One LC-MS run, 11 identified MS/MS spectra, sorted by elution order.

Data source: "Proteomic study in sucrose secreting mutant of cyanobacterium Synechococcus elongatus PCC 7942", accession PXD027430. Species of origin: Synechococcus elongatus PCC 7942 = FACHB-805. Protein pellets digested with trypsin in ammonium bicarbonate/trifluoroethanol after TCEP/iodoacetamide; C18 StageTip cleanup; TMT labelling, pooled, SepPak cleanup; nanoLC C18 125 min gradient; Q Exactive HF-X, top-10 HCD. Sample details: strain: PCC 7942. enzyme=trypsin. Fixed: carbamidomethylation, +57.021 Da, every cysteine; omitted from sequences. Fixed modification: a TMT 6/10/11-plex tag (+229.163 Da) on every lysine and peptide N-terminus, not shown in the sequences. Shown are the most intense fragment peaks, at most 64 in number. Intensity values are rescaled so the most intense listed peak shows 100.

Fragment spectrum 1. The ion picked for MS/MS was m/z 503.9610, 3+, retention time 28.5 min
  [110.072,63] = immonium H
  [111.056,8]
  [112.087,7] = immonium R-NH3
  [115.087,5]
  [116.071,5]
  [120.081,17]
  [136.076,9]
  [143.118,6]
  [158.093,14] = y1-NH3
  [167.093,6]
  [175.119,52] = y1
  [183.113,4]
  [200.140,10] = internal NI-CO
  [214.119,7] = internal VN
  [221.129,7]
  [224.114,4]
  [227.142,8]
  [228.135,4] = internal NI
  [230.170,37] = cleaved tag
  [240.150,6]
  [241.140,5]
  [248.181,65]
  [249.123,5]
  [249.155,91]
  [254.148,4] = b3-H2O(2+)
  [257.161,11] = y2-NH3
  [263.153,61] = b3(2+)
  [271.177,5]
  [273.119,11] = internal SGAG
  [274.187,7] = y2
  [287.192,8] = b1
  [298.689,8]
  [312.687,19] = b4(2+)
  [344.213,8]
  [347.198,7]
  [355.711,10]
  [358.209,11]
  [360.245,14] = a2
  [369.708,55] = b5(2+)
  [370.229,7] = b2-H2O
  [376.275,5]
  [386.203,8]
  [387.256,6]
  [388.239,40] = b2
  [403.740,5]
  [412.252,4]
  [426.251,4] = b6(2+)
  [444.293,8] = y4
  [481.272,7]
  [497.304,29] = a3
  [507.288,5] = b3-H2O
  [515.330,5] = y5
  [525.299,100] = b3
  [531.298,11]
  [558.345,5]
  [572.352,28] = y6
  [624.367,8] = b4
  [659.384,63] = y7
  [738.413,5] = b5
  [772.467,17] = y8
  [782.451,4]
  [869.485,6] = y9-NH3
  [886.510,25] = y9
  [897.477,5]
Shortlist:
1. GTHVNISGAGIVR: 99%
Mass error: -1.0 ppm; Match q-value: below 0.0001; Protein's organism: Synechococcus elongatus

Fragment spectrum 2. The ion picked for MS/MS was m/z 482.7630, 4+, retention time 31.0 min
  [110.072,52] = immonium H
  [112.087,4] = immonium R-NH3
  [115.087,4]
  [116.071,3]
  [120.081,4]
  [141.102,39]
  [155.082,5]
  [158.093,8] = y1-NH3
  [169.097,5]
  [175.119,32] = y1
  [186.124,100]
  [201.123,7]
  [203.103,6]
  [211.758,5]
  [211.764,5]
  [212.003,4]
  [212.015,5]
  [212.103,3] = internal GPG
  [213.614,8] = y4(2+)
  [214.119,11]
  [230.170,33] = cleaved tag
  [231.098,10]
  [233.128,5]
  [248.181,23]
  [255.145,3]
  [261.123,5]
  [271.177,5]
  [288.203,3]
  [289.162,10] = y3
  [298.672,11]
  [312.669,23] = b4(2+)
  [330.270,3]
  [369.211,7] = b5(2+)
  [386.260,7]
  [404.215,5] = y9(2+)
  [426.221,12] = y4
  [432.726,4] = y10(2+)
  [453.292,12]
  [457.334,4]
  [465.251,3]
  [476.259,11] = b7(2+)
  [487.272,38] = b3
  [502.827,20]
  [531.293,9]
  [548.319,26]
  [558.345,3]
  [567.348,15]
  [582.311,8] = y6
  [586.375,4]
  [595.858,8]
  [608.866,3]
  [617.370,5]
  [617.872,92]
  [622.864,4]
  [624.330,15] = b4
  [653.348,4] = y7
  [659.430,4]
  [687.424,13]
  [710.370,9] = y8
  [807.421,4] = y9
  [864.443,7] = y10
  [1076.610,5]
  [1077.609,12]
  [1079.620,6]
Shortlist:
1. AADHLVDIGPGAGVHGGR: 99%
Mass error: +0.1 ppm; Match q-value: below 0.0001; Protein's organism: Synechococcus elongatus

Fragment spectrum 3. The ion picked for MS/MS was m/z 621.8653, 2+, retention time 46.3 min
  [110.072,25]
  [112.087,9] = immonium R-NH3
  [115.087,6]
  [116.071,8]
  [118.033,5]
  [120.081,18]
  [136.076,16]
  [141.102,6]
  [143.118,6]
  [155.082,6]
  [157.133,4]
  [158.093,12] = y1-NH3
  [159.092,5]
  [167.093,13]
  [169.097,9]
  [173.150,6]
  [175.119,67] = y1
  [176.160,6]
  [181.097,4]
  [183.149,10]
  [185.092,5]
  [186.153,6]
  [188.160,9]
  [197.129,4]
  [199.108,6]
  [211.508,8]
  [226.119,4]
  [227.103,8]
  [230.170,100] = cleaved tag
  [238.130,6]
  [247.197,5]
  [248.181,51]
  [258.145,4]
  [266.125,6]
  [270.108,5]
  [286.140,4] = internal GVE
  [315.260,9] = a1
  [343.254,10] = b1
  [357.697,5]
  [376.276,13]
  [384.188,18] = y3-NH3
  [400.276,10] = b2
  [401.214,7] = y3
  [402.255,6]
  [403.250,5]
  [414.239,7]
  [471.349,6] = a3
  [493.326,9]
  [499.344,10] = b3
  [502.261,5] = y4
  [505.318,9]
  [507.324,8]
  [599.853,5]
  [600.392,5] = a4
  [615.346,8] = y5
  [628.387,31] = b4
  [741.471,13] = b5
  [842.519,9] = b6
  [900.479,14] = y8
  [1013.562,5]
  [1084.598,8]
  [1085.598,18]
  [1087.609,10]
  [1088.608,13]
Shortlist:
1. LGVEITPER: 99%
Mass error: -1.8 ppm; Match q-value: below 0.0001; Protein's organism: Synechococcus elongatus

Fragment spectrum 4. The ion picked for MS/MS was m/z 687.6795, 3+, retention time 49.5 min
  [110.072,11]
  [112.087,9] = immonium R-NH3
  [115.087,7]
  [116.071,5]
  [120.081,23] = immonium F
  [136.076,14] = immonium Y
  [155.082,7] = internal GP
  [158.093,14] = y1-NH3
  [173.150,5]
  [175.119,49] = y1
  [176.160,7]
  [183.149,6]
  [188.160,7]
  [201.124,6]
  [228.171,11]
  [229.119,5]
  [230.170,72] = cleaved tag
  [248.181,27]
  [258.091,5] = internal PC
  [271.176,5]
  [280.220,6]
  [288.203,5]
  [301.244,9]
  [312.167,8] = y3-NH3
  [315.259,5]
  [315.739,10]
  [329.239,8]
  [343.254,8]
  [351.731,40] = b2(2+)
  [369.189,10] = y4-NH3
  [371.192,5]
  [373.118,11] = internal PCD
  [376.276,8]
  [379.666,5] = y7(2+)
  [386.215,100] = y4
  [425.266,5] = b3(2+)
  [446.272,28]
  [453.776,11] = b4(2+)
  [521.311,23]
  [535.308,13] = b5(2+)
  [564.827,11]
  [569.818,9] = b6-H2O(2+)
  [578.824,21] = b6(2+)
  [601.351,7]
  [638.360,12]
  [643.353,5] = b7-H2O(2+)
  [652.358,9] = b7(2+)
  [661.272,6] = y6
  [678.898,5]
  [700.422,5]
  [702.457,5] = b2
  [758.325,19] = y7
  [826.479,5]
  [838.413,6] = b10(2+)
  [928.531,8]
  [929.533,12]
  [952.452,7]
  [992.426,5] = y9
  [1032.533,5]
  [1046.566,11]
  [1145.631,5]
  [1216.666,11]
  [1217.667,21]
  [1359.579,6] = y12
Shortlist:
1. KDFGYSFPCDGPGR: 99%
Mass error: -1.2 ppm; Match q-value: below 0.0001; Protein's organism: Synechococcus elongatus
Further peaks fit a co-eluting peptide: VGSQVLDASLR, charge 2, m/z 687.40; its peaks: y2 288.20, y4 446.27, b4 601.35, b5 700.42, b7 928.53

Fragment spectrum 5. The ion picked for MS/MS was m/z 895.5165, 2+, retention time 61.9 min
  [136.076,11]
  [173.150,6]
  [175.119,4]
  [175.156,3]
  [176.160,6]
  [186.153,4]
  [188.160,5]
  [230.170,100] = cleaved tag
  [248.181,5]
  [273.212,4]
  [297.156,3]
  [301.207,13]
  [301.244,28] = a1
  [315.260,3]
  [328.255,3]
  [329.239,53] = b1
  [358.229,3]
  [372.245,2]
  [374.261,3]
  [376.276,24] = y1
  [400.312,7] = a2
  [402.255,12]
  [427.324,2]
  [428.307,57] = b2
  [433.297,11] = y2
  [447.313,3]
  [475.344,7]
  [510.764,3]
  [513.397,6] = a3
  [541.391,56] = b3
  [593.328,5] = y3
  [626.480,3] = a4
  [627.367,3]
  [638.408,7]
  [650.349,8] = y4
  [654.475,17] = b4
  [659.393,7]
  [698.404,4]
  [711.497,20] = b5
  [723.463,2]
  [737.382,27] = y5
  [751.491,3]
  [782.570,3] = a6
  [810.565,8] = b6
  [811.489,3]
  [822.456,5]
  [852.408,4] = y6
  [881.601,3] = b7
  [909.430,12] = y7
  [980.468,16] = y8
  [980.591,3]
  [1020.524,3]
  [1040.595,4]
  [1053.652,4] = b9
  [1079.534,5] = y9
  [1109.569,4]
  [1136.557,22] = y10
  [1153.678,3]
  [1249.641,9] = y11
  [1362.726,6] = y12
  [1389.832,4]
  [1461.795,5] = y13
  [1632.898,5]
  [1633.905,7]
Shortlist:
1. VVLIGVAGDSGCGK: 99%
Mass error: +0.6 ppm; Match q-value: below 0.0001

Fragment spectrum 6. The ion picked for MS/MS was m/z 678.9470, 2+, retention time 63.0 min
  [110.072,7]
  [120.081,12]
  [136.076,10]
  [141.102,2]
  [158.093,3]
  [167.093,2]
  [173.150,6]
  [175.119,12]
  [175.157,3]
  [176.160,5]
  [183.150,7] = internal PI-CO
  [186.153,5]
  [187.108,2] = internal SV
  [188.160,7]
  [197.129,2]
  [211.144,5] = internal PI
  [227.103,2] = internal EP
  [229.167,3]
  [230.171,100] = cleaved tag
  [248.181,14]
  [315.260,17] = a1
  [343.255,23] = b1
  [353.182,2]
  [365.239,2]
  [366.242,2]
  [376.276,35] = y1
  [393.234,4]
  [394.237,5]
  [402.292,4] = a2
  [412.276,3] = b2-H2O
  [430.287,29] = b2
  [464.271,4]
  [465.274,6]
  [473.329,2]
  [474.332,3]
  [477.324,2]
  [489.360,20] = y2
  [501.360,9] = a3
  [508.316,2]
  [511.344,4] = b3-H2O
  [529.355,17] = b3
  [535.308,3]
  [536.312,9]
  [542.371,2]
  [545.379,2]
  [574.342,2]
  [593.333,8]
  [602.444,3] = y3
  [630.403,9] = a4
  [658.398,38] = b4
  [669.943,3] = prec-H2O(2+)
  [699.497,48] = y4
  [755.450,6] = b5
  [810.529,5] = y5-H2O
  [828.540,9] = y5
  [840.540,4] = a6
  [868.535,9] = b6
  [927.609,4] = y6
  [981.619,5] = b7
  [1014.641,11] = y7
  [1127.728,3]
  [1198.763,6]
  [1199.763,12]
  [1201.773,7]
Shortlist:
1. LSVEPILK: 99%
Mass error: +0.0 ppm; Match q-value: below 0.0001; Protein's organism: Synechococcus elongatus

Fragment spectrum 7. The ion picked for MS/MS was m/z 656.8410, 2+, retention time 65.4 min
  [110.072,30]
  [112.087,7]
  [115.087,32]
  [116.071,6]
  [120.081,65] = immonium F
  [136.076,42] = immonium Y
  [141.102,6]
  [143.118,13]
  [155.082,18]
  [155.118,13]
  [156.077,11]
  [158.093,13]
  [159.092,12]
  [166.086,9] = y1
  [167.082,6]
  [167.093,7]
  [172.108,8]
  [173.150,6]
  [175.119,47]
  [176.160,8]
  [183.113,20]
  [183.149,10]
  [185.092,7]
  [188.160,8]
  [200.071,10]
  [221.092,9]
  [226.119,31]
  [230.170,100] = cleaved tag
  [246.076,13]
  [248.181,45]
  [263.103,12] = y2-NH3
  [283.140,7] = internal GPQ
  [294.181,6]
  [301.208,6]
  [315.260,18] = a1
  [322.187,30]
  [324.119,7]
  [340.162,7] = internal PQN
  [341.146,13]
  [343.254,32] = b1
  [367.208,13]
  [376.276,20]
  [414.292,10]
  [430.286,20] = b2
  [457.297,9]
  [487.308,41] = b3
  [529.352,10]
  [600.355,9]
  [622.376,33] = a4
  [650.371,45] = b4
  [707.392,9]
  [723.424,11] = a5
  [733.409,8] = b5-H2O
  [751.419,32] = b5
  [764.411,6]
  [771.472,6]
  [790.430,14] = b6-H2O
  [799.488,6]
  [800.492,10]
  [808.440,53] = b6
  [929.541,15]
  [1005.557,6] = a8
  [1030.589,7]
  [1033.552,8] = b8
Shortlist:
1. LSGYTGPQNF: 99%
Mass error: +0.9 ppm; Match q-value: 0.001; Protein's organism: Synechococcus elongatus

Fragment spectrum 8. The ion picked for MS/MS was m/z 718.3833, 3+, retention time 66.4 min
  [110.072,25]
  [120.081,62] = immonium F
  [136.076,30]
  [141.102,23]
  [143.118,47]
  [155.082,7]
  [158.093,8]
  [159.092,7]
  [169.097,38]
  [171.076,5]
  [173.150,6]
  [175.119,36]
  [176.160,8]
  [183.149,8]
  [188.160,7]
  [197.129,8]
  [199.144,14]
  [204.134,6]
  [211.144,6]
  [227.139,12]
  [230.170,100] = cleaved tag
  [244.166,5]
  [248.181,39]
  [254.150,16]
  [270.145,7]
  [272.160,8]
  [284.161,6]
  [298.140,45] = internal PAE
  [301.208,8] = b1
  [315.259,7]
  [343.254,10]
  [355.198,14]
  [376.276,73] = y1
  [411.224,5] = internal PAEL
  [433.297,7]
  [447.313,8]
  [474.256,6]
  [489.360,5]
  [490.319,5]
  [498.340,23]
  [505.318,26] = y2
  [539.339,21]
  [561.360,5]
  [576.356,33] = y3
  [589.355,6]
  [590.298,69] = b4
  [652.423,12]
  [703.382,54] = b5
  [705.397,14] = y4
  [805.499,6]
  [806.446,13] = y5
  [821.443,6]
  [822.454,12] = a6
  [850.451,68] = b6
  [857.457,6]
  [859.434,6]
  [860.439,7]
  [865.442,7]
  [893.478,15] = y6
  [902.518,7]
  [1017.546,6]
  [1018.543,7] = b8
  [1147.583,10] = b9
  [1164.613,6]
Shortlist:
1. ASSDIFPAELSTEAEK: 99%
Mass error: -1.1 ppm; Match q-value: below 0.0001; Protein's organism: Synechococcus elongatus

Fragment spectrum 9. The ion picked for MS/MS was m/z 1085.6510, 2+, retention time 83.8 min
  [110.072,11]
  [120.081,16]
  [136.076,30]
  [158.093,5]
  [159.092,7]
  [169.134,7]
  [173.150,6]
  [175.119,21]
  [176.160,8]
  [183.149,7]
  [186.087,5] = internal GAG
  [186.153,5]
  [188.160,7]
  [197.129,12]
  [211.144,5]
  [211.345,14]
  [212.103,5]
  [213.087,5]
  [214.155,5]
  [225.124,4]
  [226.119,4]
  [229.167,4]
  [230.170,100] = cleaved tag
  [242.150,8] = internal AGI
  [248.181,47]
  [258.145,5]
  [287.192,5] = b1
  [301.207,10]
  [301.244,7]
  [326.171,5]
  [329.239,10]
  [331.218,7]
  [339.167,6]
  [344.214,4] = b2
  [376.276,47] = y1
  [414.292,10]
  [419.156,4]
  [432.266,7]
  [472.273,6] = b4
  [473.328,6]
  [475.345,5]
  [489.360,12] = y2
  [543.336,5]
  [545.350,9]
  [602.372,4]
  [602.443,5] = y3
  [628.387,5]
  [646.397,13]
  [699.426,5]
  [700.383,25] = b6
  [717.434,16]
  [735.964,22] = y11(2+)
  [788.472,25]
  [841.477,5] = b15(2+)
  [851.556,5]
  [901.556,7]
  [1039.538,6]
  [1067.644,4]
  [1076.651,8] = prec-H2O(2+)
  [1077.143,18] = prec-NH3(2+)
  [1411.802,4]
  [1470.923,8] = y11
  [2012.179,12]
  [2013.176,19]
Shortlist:
1. GGAGIDTLREGLQALLK: 90%
Mass error: -0.6 ppm; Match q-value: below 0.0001; Protein's organism: Synechococcus elongatus

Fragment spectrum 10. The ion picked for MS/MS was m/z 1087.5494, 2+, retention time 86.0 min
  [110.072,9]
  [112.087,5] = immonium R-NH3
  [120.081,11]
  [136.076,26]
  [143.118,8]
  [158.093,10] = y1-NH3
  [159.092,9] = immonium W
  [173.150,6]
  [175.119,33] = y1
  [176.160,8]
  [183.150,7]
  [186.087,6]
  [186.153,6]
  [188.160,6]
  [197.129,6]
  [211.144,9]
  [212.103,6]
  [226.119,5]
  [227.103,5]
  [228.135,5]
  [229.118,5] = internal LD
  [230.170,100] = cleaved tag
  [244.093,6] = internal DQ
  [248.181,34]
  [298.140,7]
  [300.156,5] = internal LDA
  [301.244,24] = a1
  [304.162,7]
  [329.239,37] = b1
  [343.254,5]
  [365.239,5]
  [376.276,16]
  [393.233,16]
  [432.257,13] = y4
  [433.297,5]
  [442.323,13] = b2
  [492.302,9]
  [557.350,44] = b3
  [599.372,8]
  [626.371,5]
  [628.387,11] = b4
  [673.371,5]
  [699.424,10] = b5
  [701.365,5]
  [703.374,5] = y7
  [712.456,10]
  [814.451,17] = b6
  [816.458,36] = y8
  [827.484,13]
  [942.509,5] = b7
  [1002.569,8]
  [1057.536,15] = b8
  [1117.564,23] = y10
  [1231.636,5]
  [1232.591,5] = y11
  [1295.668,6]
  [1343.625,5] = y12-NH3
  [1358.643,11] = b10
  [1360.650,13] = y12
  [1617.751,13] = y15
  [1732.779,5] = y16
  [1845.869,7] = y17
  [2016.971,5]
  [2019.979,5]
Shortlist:
1. VLDAADQDWDLAAEVASR: 99%
Mass error: -0.5 ppm; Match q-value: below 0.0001

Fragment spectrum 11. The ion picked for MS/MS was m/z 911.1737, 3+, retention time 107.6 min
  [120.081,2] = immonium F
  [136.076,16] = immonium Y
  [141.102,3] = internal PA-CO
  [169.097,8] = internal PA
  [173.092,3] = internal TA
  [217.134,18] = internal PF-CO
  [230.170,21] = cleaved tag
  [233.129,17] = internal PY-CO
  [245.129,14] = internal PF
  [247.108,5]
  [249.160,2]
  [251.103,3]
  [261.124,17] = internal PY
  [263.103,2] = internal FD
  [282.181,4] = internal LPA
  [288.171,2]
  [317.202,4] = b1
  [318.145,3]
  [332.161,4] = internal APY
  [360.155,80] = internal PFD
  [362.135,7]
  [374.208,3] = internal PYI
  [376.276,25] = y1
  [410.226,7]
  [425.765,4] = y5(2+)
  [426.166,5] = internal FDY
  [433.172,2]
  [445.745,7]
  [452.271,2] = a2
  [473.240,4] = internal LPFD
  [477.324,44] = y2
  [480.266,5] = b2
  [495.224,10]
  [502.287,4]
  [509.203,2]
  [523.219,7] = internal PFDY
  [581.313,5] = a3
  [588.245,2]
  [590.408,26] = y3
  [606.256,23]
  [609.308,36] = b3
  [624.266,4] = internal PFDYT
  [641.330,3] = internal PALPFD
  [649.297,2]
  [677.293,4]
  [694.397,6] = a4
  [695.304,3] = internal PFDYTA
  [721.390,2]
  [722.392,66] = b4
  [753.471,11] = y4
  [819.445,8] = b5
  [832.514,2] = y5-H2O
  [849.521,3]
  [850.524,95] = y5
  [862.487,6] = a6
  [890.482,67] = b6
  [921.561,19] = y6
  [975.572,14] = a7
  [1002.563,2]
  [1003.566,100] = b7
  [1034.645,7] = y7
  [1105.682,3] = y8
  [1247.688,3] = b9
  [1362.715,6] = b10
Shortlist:
1. SYELPALPFDYTALAPYITK: 99%
Mass error: +2.4 ppm; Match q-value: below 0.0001